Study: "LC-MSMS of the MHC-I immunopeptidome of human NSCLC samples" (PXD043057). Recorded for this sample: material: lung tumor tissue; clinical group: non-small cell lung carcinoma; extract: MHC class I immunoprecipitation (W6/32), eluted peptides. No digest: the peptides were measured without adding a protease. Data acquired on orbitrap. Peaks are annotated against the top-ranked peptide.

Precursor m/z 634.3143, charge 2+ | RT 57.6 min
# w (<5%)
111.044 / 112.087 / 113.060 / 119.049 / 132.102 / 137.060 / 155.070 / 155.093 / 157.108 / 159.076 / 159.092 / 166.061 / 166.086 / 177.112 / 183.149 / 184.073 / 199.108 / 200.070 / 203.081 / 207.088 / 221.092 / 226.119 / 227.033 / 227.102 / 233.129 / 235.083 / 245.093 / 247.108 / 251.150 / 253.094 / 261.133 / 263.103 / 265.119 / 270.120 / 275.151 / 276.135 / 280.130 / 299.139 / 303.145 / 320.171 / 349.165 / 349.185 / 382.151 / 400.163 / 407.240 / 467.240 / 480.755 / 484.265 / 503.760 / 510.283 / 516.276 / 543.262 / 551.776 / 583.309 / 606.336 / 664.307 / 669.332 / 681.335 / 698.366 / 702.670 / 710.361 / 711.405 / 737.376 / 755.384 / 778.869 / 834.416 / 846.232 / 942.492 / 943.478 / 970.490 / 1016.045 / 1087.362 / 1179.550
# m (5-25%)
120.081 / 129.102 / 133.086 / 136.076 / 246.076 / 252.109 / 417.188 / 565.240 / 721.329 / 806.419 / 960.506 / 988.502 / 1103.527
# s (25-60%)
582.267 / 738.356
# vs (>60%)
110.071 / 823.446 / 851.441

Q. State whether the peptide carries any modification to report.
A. Nope.

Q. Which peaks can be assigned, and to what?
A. 110.07 immonium H, 112.09 immonium R-NH3, 120.08 immonium F, 136.08 immonium Y, 166.09 y1, 251.15 int LH, 252.11 int HN, 263.10 y2-NH3, 280.13 y2, 303.15 b2-NH3, 320.17 b2, 400.16 y3-NH3, 407.24 int VGLH, 417.19 y3, 467.24 b3, 543.26 b9-NH3 2+, 551.78 b9 2+, 565.24 b4-NH3, 582.27 b4, 664.31 b5-NH3, 669.33 y6-NH3, 681.34 b5, 710.36 a6, 721.33 b6-NH3, 738.36 b6, 823.45 a7, 834.42 b7-NH3, 851.44 b7, 960.51 a8, 970.49 b8-H2O, 988.50 b8

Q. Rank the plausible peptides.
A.
1) RYFDVGLHNF, 99%

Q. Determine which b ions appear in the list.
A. b2, b3, b4, b5, b6, b7, b8 and b9.

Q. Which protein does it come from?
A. Protein-cysteine N-palmitoyltransferase HHAT (HHAT, Q5VTY9), residues 336 to 345.

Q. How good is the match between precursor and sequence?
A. Against the calculated m/z of 634.3146, the error is -0.4 ppm.